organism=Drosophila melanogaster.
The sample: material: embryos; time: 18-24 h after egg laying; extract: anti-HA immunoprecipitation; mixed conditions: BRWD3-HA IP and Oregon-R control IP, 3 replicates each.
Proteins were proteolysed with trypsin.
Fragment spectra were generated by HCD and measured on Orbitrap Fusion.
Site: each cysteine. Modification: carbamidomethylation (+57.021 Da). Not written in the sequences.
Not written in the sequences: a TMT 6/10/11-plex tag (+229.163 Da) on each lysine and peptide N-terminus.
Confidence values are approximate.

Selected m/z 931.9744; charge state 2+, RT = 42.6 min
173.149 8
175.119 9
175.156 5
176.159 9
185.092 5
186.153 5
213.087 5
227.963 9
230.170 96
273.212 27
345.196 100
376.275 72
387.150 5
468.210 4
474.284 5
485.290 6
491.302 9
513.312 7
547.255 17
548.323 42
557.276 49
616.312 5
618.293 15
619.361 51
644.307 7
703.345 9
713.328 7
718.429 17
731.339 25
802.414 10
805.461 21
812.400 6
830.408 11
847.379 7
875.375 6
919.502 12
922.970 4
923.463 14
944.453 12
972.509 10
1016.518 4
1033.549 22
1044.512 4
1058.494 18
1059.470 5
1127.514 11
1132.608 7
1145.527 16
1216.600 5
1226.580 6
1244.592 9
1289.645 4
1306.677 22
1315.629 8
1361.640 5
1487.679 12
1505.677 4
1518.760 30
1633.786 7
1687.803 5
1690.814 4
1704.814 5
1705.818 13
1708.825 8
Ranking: {"DPDSSVNNSVAGDK": 0.99}
Modified residues: only the fixed ones
Calculated mass: 1861.9423 Da
Intensity explained: 79%
Cleavages seen: 12 of 13
Precursor neutral mass: 1861.934 Da
Order not shown by the fragments: P2-D3
Assignments: 185.092: PD-CO internal; 213.087: PD internal; 230.170: whole tag; 345.196: b(1)+; 376.275: y(1)+; 387.150: PDSS internal; 491.302: y(2)+; 548.323: y(3)+; 557.276: b(3)+; 616.312: a(4)+; 619.361: y(4)+; 644.307: b(4)+; 703.345: a(5)+; 713.328: b(5)-H2O+; 718.429: y(5)+; 731.339: b(5)+; 802.414: a(6)+; 805.461: y(6)+; 812.400: b(6)-H2O+; 830.408: b(6)+; 919.502: y(7)+; 922.970: parent-H2O++; 923.463: parent-NH3++; 944.453: b(7)+; 1016.518: y(8)-NH3+; 1033.549: y(8)+; 1058.494: b(8)+; 1127.514: b(9)-H2O+; 1132.608: y(9)+; 1145.527: b(9)+; 1216.600: a(10)+; 1226.580: b(10)-H2O+; 1244.592: b(10)+; 1289.645: y(11)-NH3+; 1306.677: y(11)+; 1315.629: b(11)+; 1487.679: b(13)+; 1518.760: y(13)+